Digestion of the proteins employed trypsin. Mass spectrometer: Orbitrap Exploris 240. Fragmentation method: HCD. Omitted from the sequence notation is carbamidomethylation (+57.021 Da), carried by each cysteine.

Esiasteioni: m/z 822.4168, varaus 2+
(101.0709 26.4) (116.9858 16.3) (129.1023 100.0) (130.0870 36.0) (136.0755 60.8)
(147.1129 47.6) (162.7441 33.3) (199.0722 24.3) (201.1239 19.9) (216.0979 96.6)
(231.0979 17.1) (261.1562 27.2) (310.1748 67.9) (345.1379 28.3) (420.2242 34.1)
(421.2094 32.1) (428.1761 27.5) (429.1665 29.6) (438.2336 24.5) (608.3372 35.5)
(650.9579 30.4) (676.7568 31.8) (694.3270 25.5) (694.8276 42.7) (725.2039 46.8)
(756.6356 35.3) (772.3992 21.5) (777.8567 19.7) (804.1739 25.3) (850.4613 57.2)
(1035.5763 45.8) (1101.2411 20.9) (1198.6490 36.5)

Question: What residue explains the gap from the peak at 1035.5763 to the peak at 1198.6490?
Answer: The peaks are 163.0727 apart, matching tyrosine (Y) with residue mass 163.0633.

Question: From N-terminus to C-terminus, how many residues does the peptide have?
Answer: Peptide length = 14 residues.

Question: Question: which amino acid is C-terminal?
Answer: K, lysine.

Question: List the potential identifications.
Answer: TNETYGKLEAVQYK, near certain

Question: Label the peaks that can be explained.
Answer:
ion	m/z
y1	147.1129
y2	310.1748
y3	438.2336
y5	608.3372
y7	850.4613
y9	1035.5763
y10	1198.6490
b2	216.0979
b3	345.1379
y1-H2O	129.1023
y1-NH3	130.0870
y3-H2O	420.2242
y3-NH3	421.2094
b2-NH3	199.0722
b4-H2O	428.1761
b4-NH3	429.1665
internal ET	231.0979
immonium Q	101.0709
immonium Y	136.0755